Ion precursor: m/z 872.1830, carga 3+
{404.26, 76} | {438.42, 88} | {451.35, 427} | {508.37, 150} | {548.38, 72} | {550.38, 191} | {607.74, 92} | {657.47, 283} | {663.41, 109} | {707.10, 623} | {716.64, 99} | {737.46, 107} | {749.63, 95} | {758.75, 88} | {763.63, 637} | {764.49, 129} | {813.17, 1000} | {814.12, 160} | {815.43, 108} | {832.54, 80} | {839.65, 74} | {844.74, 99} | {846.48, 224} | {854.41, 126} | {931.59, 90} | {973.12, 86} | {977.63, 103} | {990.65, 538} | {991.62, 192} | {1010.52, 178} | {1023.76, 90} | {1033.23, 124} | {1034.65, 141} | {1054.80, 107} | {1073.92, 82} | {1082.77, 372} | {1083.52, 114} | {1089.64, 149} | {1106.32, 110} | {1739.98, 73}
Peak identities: 451.35: y_1 +K[TMTpro]; 550.38: y_2 +V; 663.41: y_3 +L; 438.42: y_5^2+ +PD; 990.65: y_6 +D; 1089.64: y_7 +V; 1106.32: y_18^2+; 404.26: b_1 +[TMTpro]-V; 846.48: b_5; 607.74: b_9^2+; 657.47: b_10^2+ +V; 707.10: b_11^2+ +V; 763.63: b_12^2+ +L; 813.17: b_13^2+ +V; 1739.98: b_14 +D; 1033.23: b_17^2+ +PDL; 1082.77: b_18^2+ +V; 991.62: y_6 13C
Sequences that fit:
1) [TMTpro]-VSQVQPVDGVVLVDPDLVK[TMTpro]: 90%
Mods: a TMTpro tag on the N-terminus and a TMTpro tag on K19; Calculated monoisotopic mass: 2613.5238 Da; Precursor error: +1.3 ppm; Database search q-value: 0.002; Organism: Homo sapiens; Neutral mass: 2613.527 Da; Specificity: one end was not made by the enzyme; Order not fixed by the main ion series: S2-Q5, P6-G9, P15-D16

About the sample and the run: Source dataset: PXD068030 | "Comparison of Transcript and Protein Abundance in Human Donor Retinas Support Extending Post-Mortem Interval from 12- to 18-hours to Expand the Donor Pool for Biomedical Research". Sample organism: Homo sapiens. The study tested whether extending the post-mortem interval from 12 to 18 hours changes transcript and protein abundance in human donor retinas. Paired eyes from 7 donors were used: the right eye retina was preserved at 12 hours and the left eye at 18 hours. Proteins were measured by TMTpro 16-plex quantitative proteomics, with all samples in one multiplex split into high-pH fractions. The sample: material: retina (macular punch inferior to fovea); mixed in multiplex: post-mortem interval 12 h and 18 h, 7 donors; fraction: high pH fraction 27% acetonitrile. Cleaved with trypsin. The peptide ions were fragmented by CID; the mass spectrometer was Orbitrap Eclipse. Fragment tolerance: 0.5 m/z.